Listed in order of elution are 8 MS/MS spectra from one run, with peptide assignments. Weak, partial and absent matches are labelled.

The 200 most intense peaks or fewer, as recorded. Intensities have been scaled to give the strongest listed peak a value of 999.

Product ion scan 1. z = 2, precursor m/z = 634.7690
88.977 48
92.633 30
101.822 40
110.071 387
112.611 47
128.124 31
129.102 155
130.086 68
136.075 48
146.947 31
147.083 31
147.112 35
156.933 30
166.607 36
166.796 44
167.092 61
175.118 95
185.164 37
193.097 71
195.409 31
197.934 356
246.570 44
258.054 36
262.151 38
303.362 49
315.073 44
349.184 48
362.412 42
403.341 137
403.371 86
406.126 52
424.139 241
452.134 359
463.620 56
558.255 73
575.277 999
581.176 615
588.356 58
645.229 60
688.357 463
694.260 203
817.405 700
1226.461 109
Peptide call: C(+57.02)N(-17.03)GHELPESSR [0.75]
Measured neutral mass: 1267.523 Da
Interpreted peaks: 575.28 y5; 817.41 y7; 581.18 b5; 688.36 y6; 110.07 immonium H; 452.13 b4; 424.14 a4; 694.26 b6; 175.12 y1; 558.26 y5-NH3; 349.18 y3; 315.07 b3; 262.15 y2; 258.05 b2

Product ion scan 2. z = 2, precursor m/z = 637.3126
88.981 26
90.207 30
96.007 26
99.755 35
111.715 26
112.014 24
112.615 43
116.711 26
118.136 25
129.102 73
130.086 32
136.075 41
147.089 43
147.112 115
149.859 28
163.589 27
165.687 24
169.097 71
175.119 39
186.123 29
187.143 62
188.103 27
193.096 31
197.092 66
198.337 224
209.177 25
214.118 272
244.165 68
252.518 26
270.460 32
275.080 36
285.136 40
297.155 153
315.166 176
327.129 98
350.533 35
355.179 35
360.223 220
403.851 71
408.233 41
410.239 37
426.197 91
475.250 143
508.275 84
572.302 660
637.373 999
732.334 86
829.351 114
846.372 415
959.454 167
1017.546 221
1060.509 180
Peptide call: VNTLNC(+57.02)PN(+0.98)NVK [0.95]
Calculated monoisotopic mass: 1272.6132 Da; Mass error: -2.0 ppm; Bonds covered: 8 of 10; Taxon: Schistosoma mansoni; Measured neutral mass: 1272.611 Da
Interpreted peaks: 572.30 y5; 846.37 y7; 214.12 b2; 360.22 y3; 1060.51 y9; 315.17 b3; 959.45 y8; 297.16 b3-H2O; 475.25 y4; 147.11 y1; 829.35 y7-NH3; 327.13 internal PN(+0.98)N; 426.20 internal PN(+0.98)NV; 732.33 y6; 129.10 y1-H2O; 197.09 b2-NH3; 410.24 b4-H2O; 275.08 internal NC(+57.02); 130.09 y1-NH3; 186.12 a2

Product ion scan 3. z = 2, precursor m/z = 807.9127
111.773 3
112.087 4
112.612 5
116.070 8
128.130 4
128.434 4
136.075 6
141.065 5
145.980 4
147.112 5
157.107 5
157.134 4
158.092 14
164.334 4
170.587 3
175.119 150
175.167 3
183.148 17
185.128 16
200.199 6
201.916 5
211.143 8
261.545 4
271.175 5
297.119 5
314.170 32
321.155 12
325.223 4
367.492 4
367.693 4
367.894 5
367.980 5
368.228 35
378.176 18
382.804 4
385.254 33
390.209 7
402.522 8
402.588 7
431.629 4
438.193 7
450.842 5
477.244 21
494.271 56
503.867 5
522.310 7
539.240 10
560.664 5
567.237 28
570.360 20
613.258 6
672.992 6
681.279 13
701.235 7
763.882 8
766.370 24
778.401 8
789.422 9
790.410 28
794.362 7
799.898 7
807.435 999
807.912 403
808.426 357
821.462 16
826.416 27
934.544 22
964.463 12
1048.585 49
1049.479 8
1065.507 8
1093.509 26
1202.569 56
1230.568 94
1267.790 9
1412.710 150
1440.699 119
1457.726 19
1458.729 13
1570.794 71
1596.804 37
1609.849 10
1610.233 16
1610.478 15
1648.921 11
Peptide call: ATTAAENLPTTHPIR with a sodium ion in place of a proton (+21.982 Da) (unlocalised) [0.25]
Measured neutral mass: 1613.811 Da
Interpreted peaks: 807.91 prec++; 1412.71 a14; 175.12 y1; 1440.70 b14; 1230.57 b12; 1202.57 a12; 1048.59 y9; 368.23 y3-NH3; 385.25 y3; 567.24 b6; 1093.51 b11; 766.37 a8; 934.54 y8; 183.15 internal LP-CO; 821.46 y7; 158.09 y1-NH3; 681.28 b7; 539.24 a6; 211.14 internal LP; 763.88 y14-NH3++; 522.31 y4; 794.36 b8; 271.18 y2-NH3; 157.11 y1-H2O; 112.09 immonium R-NH3

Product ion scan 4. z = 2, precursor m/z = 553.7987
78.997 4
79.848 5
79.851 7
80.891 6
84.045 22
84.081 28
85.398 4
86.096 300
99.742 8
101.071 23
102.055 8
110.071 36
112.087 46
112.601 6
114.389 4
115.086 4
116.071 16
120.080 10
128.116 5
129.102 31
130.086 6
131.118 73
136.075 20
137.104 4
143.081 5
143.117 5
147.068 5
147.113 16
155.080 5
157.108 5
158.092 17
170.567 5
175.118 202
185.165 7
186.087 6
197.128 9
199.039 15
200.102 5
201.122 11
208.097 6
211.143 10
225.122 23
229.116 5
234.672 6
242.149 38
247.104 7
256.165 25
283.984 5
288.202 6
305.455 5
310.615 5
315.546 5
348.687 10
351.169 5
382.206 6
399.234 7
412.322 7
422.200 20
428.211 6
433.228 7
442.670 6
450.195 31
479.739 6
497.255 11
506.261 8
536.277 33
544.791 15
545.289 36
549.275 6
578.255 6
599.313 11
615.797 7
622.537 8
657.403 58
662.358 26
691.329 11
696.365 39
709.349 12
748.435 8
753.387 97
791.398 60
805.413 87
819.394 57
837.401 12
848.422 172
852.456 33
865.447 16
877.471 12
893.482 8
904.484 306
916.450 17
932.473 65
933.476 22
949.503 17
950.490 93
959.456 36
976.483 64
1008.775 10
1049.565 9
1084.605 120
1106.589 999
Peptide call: LQGELQQLR with a sodium ion in place of a proton (+21.982 Da) (unlocalised) [0.90]
Measured neutral mass: 1105.583 Da
Interpreted peaks: 1106.59 prec; 904.48 a8; 86.10 immonium L/I; 175.12 y1; 848.42 y7-NH3; 932.47 b8; 976.48 y8-NH3; 791.40 y6-NH3; 657.40 y5; 819.39 b7; 112.09 immonium R-NH3; 242.15 b2; 545.29 prec-NH3++; 450.20 b4; 225.12 b2-NH3; 101.07 immonium Q; 84.05 immonium Q-NH3; 933.48 b8 isotope; 422.20 a4; 158.09 y1-NH3; 865.45 y7; 544.79 prec-H2O++; 691.33 b6; 497.26 y8++; 399.23 y3-NH3; 433.23 y7++; 288.20 y2; 157.11 y1-H2O

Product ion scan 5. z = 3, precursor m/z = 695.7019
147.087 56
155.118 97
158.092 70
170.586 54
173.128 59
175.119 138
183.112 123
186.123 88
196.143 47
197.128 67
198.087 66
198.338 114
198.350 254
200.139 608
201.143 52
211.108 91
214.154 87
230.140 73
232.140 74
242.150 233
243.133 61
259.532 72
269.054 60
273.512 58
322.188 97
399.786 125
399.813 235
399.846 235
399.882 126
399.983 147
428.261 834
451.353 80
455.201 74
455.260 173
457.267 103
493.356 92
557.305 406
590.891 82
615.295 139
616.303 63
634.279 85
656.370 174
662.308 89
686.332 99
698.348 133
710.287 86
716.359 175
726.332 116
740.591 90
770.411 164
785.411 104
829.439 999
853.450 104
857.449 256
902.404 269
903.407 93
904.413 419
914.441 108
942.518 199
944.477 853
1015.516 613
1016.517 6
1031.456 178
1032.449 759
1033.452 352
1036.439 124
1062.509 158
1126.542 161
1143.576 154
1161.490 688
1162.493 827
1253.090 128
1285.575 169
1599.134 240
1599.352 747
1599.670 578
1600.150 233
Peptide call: (+57.02)-KAAADTTLLQASSNVEPVGR [0.65]
Measured neutral mass: 2084.084 Da
Interpreted peaks: 829.44 b8; 944.48 y9; 428.26 y4; 1015.52 y10; 557.31 y5; 857.45 y8; 942.52 b9; 716.36 b7; 656.37 y6; 770.41 y7; 1126.54 y11-NH3; 1143.58 y11; 175.12 y1; 698.35 b7-H2O; 186.12 b1; 232.14 y2; 158.09 y1-NH3; 1016.52 y10 isotope

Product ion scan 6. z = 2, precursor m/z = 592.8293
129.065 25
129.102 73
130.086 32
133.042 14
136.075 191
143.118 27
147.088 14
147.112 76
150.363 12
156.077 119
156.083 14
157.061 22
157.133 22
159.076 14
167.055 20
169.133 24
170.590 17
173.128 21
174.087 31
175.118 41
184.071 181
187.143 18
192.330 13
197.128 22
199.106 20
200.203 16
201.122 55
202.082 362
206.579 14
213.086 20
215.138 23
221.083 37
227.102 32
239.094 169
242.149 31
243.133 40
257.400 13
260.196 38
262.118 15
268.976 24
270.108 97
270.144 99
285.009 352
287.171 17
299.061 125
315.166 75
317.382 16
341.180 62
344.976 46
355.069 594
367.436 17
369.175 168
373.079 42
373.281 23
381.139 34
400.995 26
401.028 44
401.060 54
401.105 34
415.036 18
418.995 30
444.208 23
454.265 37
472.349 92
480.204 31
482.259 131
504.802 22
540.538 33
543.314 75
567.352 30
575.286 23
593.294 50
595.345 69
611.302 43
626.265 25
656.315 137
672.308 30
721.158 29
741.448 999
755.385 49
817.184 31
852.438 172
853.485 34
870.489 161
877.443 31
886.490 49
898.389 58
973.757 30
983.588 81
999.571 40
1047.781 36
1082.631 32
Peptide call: (+57.02)-SGLEPGDVILK [0.70]
Measured neutral mass: 1183.644 Da
Interpreted peaks: 741.45 y7; 202.08 b2; 184.07 b2-H2O; 369.18 internal PGDV; 870.49 y8; 482.26 internal PGDVI; 270.11 internal PGD; 472.35 y4; 147.11 y1; 315.17 b3; 129.10 y1-H2O; 595.35 internal PGDVIL; 260.20 y2; 130.09 y1-NH3; 174.09 a2; 444.21 b4; 373.28 y3; 287.17 a3

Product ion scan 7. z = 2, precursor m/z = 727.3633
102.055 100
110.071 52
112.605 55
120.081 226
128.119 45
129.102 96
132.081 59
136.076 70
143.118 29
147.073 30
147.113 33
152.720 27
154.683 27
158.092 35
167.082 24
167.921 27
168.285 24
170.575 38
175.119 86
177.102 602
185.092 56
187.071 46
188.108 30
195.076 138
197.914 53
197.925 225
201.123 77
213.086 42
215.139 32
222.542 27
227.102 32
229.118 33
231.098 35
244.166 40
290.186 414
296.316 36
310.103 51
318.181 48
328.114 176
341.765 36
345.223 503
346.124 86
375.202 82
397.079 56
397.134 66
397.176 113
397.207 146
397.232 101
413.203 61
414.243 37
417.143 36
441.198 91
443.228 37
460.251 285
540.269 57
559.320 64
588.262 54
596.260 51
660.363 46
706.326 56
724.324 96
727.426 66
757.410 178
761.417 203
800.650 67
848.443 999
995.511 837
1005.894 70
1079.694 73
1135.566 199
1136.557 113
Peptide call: ETDLFSTTVN(+0.98)GLR [0.99]
Calculated monoisotopic mass: 1452.7096 Da; Mass error: +1.7 ppm; Bonds covered: 10 of 12; Measured neutral mass: 1452.712 Da
Interpreted peaks: 848.44 y8; 995.51 y9; 345.22 y3; 460.25 y4; 120.08 immonium F; 761.42 y7; 328.11 b3-H2O; 102.06 a1; 441.20 b4-H2O; 175.12 y1; 346.12 b3; 201.12 internal TV; 559.32 y5; 588.26 b5-H2O; 660.36 y6; 213.09 b2-H2O; 443.23 y4-NH3; 158.09 y1-NH3; 231.10 b2; 229.12 internal DL

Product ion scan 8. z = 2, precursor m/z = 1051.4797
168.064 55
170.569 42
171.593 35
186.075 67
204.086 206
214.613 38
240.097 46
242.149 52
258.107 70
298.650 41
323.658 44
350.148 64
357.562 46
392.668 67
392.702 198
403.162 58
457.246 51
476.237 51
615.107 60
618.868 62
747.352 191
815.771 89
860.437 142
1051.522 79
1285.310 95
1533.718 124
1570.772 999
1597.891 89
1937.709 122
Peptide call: EQYFTESQDILAAEAEEK at M+1 [0.90]
Calculated monoisotopic mass: 2099.9535 Da; Bonds covered: 5 of 17; Taxon: Schistosoma mansoni; Measured neutral mass: 2100.945 Da (M+1 peak)
Interpreted peaks: 747.35 y7; 860.44 y8; 1533.72 y14; 258.11 b2; 403.16 b3-H2O; 476.24 y4; 240.10 b2-H2O

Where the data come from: The biological source of the sample is Schistosoma mansoni. Dissected worm fragments were sonicated, denatured with RapiGest, reduced, alkylated and trypsin-digested; 700 ng of peptides per run were separated over a 90 min gradient on a Q Exactive HF in positive mode with Top16 DDA. Sample details: material: esophageal fragment of adult worm; time: adult, 45 days after mouse infection. Digested with trypsin. Measurements were performed with Q Exactive HF as the instrument.